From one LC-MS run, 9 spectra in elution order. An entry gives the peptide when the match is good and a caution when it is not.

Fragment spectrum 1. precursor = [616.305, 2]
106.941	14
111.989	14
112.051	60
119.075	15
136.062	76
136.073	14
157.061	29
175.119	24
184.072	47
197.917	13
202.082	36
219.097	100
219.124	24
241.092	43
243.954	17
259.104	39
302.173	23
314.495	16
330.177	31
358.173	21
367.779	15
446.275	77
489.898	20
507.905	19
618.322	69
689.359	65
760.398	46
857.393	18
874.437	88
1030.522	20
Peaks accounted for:
| m/z | ion |
|---|---|
| 175.119 | y(1) |
| 184.072 | b(2)-H2O |
| 202.082 | b(2) |
| 241.092 | b(3)-H2O |
| 259.104 | b(3) |
| 330.177 | a(4) |
| 358.173 | b(4) |
| 446.275 | y(4) |
| 618.322 | y(6) |
| 689.359 | y(7) |
| 760.398 | y(8) |
| 874.437 | y(9) |
| 1030.522 | y(11) |
Peptide: (+57.02)-GSGVNAAGDGTIR [75%]

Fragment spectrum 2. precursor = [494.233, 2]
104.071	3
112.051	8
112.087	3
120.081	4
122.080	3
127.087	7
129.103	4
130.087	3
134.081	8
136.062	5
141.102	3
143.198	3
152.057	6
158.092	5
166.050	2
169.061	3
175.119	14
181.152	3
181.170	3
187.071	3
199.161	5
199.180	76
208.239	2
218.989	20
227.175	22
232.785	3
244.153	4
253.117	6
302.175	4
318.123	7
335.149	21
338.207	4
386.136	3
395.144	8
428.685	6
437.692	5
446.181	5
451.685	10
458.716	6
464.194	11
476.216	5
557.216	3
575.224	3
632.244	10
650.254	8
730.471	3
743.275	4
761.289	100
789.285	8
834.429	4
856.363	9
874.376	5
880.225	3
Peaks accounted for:
| m/z | ion |
|---|---|
| 112.087 | imm(R-NH3) |
| 158.092 | y(1)-NH3 |
| 169.061 | internal-GE(-18.01) |
| 175.119 | y(1) |
| 187.071 | internal-EG |
| 199.180 | a(2) |
| 227.175 | b(2) |
| 318.123 | y(2)-NH3 |
| 335.149 | y(2) |
| 338.207 | b(3)-H2O |
| 428.685 | y(7)-H2O^2 |
| 437.692 | y(7)^2 |
| 446.181 | y(3)-H2O |
| 464.194 | y(3) |
| 557.216 | y(4)-H2O |
| 575.224 | y(4) |
| 632.244 | y(5) |
| 743.275 | y(6)-H2O |
| 761.289 | y(6) |
| 856.363 | y(7)-H2O |
| 874.376 | y(7) |
Peptide: LLEGE(-18.01)EC(+57.02)R [55%]; or LLE(-18.01)GEEC(+57.02)R [20%]; or LLEGEE(-18.01)C(+57.02)R [10%]
The peaks do not settle the modification site.

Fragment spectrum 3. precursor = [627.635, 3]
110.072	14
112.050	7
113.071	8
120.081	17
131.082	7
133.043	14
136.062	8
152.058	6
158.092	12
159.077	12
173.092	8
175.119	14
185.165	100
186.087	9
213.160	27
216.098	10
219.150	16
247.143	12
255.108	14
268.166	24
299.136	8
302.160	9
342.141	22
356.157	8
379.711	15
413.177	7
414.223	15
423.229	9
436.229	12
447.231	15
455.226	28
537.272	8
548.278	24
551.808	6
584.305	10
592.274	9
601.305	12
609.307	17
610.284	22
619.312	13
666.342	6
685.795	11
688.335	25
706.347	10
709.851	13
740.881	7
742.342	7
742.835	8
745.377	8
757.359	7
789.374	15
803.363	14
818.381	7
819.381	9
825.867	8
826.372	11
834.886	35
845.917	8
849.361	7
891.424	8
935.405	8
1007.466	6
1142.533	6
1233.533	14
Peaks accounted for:
| m/z | ion |
|---|---|
| 110.072 | imm(H) |
| 131.082 | internal-SA-CO |
| 133.043 | imm(C(cam)) |
| 158.092 | y(1)-NH3 |
| 159.077 | internal-SA |
| 173.092 | internal-AT |
| 175.119 | y(1) |
| 185.165 | a(2) |
| 186.087 | internal-GQ |
| 213.160 | b(2) |
| 216.098 | internal-TN |
| 299.136 | internal-GGPS |
| 436.229 | internal-GQLH |
| 447.231 | y(4) |
| 548.278 | y(5) |
| 601.305 | y(6)-H2O |
| 619.312 | y(6) |
| 685.795 | y(14)^2 |
| 688.335 | y(7)-H2O |
| 706.347 | y(7) |
| 742.342 | y(15)^2 |
| 825.867 | y(17)-H2O^2 |
| 826.372 | y(17)-NH3^2 |
| 834.886 | y(17)^2 |
| 849.361 | y(8)-NH3 |
| 891.424 | y(18)^2 |
| 935.405 | y(9) |
| 1233.533 | y(13) |
Peptide: VLGQLHGGPSS(-18.01)C(+57.02)SATGTNR [50%]; or VLGQLHGGPSSC(+57.02)S(-18.01)ATGTNR [30%]; or VLGQLHGGPS(-18.01)SC(+57.02)SATGTNR [5%]
The peaks do not settle the modification site.
Source protein: Protease 1 (P15636)

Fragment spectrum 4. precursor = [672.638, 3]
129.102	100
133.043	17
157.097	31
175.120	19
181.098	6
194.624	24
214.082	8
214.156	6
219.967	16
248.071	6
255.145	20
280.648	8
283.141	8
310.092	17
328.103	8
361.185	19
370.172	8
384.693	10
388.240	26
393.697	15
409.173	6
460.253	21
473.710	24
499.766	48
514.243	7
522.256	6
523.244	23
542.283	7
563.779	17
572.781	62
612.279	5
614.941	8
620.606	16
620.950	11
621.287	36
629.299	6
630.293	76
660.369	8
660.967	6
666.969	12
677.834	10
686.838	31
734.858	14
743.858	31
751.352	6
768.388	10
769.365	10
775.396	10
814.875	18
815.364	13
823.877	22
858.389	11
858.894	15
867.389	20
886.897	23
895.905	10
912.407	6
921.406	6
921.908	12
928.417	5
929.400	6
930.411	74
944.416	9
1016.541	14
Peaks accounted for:
| m/z | ion |
|---|---|
| 129.102 | a(2) |
| 133.043 | imm(C(cam)) |
| 157.097 | b(2) |
| 175.120 | y(1) |
| 194.624 | y(3)^2 |
| 214.082 | internal-S(-18.01)GS |
| 248.071 | internal-SC(+57.02) |
| 255.145 | a(4) |
| 280.648 | y(5)^2 |
| 283.141 | b(4) |
| 370.172 | b(5) |
| 384.693 | y(7)-H2O^2 |
| 388.240 | y(3) |
| 393.697 | y(7)^2 |
| 473.710 | y(8)^2 |
| 514.243 | y(9)-H2O^2 |
| 523.244 | y(9)^2 |
| 542.283 | y(5)-H2O |
| 563.779 | y(10)-H2O^2 |
| 572.781 | y(10)^2 |
| 612.279 | internal-PEGDGR |
| 620.606 | y(17)^3 |
| 621.287 | y(11)-H2O^2 |
| 630.293 | y(11)^2 |
| 666.969 | p-NH3^3 |
| 677.834 | y(12)-H2O^2 |
| 686.838 | y(12)^2 |
| 734.858 | y(13)-H2O^2 |
| 743.858 | y(13)^2 |
| 768.388 | y(7)-H2O |
| 769.365 | y(7)-NH3 |
| 814.875 | y(14)-H2O^2 |
| 815.364 | y(14)-NH3^2 |
| 823.877 | y(14)^2 |
| 858.389 | y(15)-H2O^2 |
| 858.894 | y(15)-H2O^2+i |
| 867.389 | y(15)^2 |
| 886.897 | y(16)-H2O^2 |
| 895.905 | y(16)^2 |
| 912.407 | b(18)-H2O^2 |
| 921.406 | b(18)^2 |
| 921.908 | y(17)-NH3^2 |
| 928.417 | y(8)-H2O |
| 929.400 | y(8)-NH3 |
| 930.411 | y(17)^2 |
Peptide: GVS(-18.01)GSC(+57.02)NIDVVC(+57.02)PEGDGRR [35%]; or GVSGS(-18.01)C(+57.02)NIDVVC(+57.02)PEGDGRR [30%]; or GVSGSC(+57.02)NID(-18.01)VVC(+57.02)PEGDGRR [20%]
The peaks do not settle the modification site.
Source protein: Protease 1 (P15636)

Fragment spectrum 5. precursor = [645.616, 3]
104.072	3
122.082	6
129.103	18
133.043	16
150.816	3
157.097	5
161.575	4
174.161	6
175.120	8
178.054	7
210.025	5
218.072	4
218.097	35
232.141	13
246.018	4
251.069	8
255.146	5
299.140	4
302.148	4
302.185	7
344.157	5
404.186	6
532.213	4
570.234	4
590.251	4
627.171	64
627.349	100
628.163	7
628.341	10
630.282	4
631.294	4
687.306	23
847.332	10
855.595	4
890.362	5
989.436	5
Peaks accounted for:
| m/z | ion |
|---|---|
| 129.103 | a(2) |
| 133.043 | imm(C(cam)) |
| 157.097 | b(2) |
| 175.120 | y(1) |
| 232.141 | y(2) |
| 344.157 | y(6)^2 |
| 404.186 | y(4) |
| 590.251 | y(5) |
| 687.306 | y(6) |
| 847.332 | y(7) |
| 890.362 | b(9) |
| 989.436 | b(10) |
Peptide: GVSGSC(+57.02)NIDVVC(+57.02)PE(+57.02)GDGR [55%]; or GVSGSC(+57.02)NIDVVC(+57.02)PEGD(+57.02)GR [20%]
The peaks do not settle the modification site.

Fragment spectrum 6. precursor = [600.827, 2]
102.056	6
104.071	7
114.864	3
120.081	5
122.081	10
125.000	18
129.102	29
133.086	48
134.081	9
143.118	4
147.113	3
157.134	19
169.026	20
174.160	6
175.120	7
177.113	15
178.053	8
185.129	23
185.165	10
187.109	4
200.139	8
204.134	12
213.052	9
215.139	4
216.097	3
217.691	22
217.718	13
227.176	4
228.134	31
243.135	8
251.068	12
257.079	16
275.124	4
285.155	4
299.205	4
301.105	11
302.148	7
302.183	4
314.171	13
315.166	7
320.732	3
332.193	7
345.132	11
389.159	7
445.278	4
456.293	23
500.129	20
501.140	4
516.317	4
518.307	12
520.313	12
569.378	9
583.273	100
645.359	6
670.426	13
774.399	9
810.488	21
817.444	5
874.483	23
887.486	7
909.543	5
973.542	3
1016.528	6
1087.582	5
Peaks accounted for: no assignments
Peptide: no confident match

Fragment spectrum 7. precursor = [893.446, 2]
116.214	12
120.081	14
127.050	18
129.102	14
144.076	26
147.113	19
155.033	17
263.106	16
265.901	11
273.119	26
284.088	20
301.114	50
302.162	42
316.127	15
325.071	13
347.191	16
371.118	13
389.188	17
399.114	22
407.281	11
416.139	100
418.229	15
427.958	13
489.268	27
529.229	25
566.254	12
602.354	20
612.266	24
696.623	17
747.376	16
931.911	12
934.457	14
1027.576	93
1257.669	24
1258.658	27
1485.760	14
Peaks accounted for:
| m/z | ion |
|---|---|
| 129.102 | y(1)-H2O |
| 147.113 | y(1) |
| 273.119 | a(2) |
| 284.088 | b(2)-NH3 |
| 301.114 | b(2) |
| 347.191 | y(3) |
| 399.114 | b(3)-NH3 |
| 416.139 | b(3) |
| 418.229 | y(4) |
| 489.268 | y(5) |
| 529.229 | b(4) |
| 602.354 | y(6) |
| 612.266 | b(5)-H2O |
| 1027.576 | y(10) |
| 1257.669 | y(12) |
| 1485.760 | y(14) |
Peptide: NE(+57.02)DITEPQSILAAAEK [60%]; or (+57.02)-NEDITEPQSILAAAEK [10%]
The peaks do not settle the modification site.

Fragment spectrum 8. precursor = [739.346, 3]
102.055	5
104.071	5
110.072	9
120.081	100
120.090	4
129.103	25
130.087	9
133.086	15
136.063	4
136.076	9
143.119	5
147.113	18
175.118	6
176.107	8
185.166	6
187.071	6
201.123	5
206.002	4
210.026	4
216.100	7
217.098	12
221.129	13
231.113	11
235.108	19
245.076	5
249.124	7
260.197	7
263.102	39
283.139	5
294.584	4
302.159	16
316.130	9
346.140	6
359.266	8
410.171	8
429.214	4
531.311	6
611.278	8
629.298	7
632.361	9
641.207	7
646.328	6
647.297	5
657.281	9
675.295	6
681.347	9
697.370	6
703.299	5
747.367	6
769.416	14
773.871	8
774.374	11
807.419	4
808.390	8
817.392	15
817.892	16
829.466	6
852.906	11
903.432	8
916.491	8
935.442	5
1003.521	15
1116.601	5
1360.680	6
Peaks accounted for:
| m/z | ion |
|---|---|
| 102.055 | imm(E) |
| 110.072 | imm(H) |
| 120.081 | imm(F) |
| 129.103 | y(1)-H2O |
| 130.087 | y(1)-NH3 |
| 147.113 | y(1) |
| 187.071 | internal-GE |
| 201.123 | internal-LS |
| 216.100 | internal-ASG |
| 221.129 | internal-FT-CO |
| 231.113 | internal-FT-H2O |
| 235.108 | a(2) |
| 245.076 | internal-ED |
| 249.124 | internal-FT |
| 260.197 | y(2) |
| 263.102 | b(2) |
| 359.266 | y(3) |
| 410.171 | b(3) |
| 531.311 | y(5) |
| 632.361 | y(6) |
| 769.416 | y(7) |
| 773.871 | y(14)^2 |
| 774.374 | y(14)^2+i |
| 808.390 | y(15)-H2O^2 |
| 817.392 | y(15)^2 |
| 817.892 | y(15)^2+i |
| 852.906 | y(16)^2 |
| 903.432 | y(17)^2 |
| 916.491 | y(8) |
| 1003.521 | y(9) |
| 1116.601 | y(10) |
| 1360.680 | y(12) |
Peptide: FDFTASGEDELSFHTGDVLK via the M+1 peak [99%]
PTMs: none; Monoisotopic mass: 2214.0117 Da; Explained intensity: 67%; Source protein: GRB2-related adapter protein 2 (GRAP2, O75791); Order taken from the database: F1-D2, G7-E8, D9-E10, G16-D17

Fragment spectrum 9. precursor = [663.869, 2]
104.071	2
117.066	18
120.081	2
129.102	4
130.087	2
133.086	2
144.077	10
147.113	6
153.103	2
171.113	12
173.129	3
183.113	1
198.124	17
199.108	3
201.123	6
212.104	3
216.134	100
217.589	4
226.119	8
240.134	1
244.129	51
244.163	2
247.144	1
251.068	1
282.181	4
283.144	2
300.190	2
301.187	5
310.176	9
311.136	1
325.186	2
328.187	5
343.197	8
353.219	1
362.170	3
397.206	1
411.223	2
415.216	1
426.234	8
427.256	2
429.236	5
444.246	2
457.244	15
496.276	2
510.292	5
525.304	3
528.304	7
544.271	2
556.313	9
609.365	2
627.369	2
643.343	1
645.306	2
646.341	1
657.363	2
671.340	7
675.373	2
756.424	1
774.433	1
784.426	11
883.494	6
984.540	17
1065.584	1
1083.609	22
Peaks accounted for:
| m/z | ion |
|---|---|
| 117.066 | a(1) |
| 120.081 | imm(F) |
| 129.102 | y(1)-H2O |
| 130.087 | y(1)-NH3 |
| 147.113 | y(1) |
| 173.129 | internal-VT-CO |
| 183.113 | internal-VT-H2O |
| 201.123 | internal-VT |
| 216.134 | a(2) |
| 226.119 | b(2)-H2O |
| 244.129 | b(2) |
| 247.144 | internal-VF |
| 282.181 | internal-VVT-H2O |
| 283.144 | internal-FY-CO |
| 300.190 | internal-VVT |
| 310.176 | y(2) |
| 311.136 | internal-FY |
| 325.186 | b(3)-H2O |
| 328.187 | internal-VID |
| 343.197 | b(3) |
| 362.170 | internal-DVF |
| 426.234 | b(4)-H2O |
| 427.256 | internal-VIDV |
| 429.236 | internal-TVID |
| 444.246 | b(4) |
| 457.244 | y(3) |
| 525.304 | b(5)-H2O |
| 556.313 | y(4) |
| 671.340 | y(5) |
| 784.426 | y(6) |
| 883.494 | y(7) |
| 984.540 | y(8) |
| 1083.609 | y(9) |
Peptide: (+57.02)-SVVTVIDVFYK [60%]

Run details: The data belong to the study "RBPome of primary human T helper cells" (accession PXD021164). Source organism: Homo sapiens. The study maps RNA-binding proteins (the RBPome) of primary T helper cells by UV crosslinking followed by oligo-dT RNA interactome capture and orthogonal organic phase separation. This human RNA interactome capture subset compares UV-crosslinked with non-crosslinked CD4+ T cell blasts cultured under TH0 conditions from separate donors, plus one induced regulatory T cell sample. Experimental condition: material: CD4+ T helper cells (TH0 culture); treatment: no UV crosslinking; extract: oligo-dT RNA interactome capture eluate, RNase treated. Proteins were proteolysed with trypsin. Recorded with HCD fragmentation (instrument: Q Exactive HF).